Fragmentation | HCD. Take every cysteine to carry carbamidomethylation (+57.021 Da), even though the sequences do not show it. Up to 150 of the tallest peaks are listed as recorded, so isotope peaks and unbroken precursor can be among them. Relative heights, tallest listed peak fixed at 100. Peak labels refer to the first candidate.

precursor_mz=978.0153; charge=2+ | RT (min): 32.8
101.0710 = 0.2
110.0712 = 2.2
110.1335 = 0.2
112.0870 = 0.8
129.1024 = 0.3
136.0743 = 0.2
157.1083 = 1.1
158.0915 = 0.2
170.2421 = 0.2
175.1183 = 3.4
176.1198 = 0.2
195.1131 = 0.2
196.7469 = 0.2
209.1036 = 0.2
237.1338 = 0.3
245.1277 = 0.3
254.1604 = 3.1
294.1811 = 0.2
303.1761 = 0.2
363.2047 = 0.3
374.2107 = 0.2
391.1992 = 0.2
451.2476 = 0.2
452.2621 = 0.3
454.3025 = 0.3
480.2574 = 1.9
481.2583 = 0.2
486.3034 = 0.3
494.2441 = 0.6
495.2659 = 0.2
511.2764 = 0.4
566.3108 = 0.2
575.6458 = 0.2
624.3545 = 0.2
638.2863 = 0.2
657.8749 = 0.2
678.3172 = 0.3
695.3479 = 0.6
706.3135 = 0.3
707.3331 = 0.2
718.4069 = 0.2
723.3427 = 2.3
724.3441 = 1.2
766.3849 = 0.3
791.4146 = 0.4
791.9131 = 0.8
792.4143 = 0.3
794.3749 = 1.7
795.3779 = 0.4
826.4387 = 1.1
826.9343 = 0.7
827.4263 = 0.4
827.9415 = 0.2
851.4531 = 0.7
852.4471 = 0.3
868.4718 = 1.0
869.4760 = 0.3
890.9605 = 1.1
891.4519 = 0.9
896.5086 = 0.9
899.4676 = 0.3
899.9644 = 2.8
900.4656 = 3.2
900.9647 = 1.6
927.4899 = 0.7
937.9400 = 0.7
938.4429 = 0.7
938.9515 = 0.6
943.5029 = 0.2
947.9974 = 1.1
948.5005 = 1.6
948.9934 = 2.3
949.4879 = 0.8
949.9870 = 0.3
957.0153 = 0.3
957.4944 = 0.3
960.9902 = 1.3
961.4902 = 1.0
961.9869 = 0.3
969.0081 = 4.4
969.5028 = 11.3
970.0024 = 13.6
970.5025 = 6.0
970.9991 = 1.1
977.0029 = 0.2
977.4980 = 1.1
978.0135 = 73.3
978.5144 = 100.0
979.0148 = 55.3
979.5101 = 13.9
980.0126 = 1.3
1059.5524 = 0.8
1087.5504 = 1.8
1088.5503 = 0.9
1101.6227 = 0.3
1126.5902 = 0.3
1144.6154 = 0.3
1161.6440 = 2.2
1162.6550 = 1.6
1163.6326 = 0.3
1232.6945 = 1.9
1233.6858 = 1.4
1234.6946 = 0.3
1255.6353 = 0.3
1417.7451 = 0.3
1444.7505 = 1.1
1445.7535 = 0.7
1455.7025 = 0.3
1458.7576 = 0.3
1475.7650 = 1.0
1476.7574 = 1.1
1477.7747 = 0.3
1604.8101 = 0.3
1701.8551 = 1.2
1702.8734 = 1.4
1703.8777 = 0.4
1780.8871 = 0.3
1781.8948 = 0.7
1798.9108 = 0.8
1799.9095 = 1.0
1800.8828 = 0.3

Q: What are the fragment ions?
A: y1 +R 175.1183, y2 +Q 303.1761, y3 +A 374.2107, y4 +H 511.2764, y5 +L 624.3545, y7 +PF 868.4718, y10 +PPV 1161.6440, y11 +A 1232.6945, y13 +NE 1475.7650, y14 +E 1604.8101, y15 +P 1701.8551, y15^2+ 851.4531, y16 +P 1798.9108, y16^2+ 899.9644, b2 +RP 254.1604, b4 +PE 480.2574, b6 +NE 723.3427, b7 +A 794.3749, b10 +PPV 1087.5504, b13 +PFL 1444.7505, b14^2+ +H 791.4146, b16 +AQ 1780.8871, b16^2+ 890.9605, y1-H2O 157.1083, y1-NH3 158.0915, y4-NH3 494.2441, y10-NH3 1144.6154, y13-NH3 1458.7576, y16-NH3 1781.8948, b2-NH3 237.1338, b6-NH3 706.3135, a4 452.2621, a6 695.3479, a7 766.3849, a10 1059.5524, parent-H2O^2+ 969.0081, parent-NH3^2+ 969.5028, parent^2+ 978.0135, internal-PP 195.1131, internal-HA 209.1036, internal-PF 245.1277, internal-PPV 294.1811, internal-PFLH 495.2659, imm. Q 101.0710, imm. H 110.0712, imm. R-NH3 112.0870, y1 isotope 176.1198, b4 isotope 481.2583, b6 isotope 724.3441, b7 isotope 795.3779, y7 isotope 869.4760, y16^2+ isotope 900.4656, y16^2+ 2nd isotope 900.9647, parent-NH3^2+ isotope 970.0024, parent-NH3^2+ 2nd isotope 970.5025, parent-NH3^2+ 3rd isotope 970.9991, parent^2+ isotope 978.5144, parent^2+ 2nd isotope 979.0148, parent^2+ 3rd isotope 979.5101, b10 isotope 1088.5503, y10 isotope 1162.6550, b13 isotope 1445.7535, y13 isotope 1476.7574, y16 isotope 1799.9095

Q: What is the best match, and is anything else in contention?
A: {"RPPENEAPPVPFLHAQR": 0.99}

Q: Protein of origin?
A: GPI-anchor transamidase component PIGT (PIGT, Q969N2), residues 340 to 356.

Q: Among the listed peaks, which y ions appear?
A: y1, y2, y3, y4, y5, y7, y10, y11, y13, y14, y15 and y16.

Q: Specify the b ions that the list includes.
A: b2, b4, b6, b7, b10, b13, b14 and b16.